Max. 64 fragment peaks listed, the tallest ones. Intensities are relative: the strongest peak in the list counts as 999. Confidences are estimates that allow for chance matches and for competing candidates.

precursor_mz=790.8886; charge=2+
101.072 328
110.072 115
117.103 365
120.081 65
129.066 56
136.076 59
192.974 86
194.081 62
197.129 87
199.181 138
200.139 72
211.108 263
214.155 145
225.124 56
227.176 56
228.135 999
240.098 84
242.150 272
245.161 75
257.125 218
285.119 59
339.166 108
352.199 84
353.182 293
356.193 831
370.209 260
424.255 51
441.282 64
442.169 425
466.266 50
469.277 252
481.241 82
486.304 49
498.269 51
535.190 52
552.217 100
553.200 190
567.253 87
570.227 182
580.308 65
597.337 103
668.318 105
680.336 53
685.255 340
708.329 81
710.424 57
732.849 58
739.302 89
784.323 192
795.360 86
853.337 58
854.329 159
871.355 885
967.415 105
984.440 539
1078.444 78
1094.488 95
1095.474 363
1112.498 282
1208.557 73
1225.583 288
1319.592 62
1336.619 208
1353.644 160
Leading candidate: VQQLQISVDQHGDN, probability 99%
PTMs: none | Chemical formula: C65H105N21O25 | Calculated mass: 1579.7590 Da | Precursor mass error: +2.3 ppm | Explained intensity: 78% | From protein: Keratin, type II cytoskeletal 4 (KRT4, P19013) | Location: 334-347 | Protein's organism: Homo sapiens | Observed mass: 1579.763 Da
Annotated peaks: 101.072 immonium Q; 110.072 immonium H; 200.139 a2; 211.108 b2-NH3; 214.155 QL-CO internal; 228.135 b2; 242.150 QL internal; 257.125 QQ internal; 339.166 b3-NH3; 356.193 b3; 370.209 QQL internal; 441.282 a4; 442.169 y4; 469.277 b4; 498.269 QQLQ internal; 552.217 y5-H2O; 553.200 y5-NH3; 570.227 y5; 580.308 b5-NH3; 597.337 b5; 668.318 y12-H2O 2+; 685.255 y6; 710.424 b6; 784.323 y7; 853.337 y8-H2O; 854.329 y8-NH3; 871.355 y8; 967.415 y9-NH3; 984.440 y9; 1094.488 y10-H2O; 1095.474 y10-NH3; 1112.498 y10; 1208.557 y11-NH3; 1225.583 y11; 1336.619 y12-NH3; 1353.644 y12

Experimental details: organism=Homo sapiens. Recorded for this sample: material: saliva; clinical group: healthy; fraction: 1. The technique used to fragment the peptides was HCD.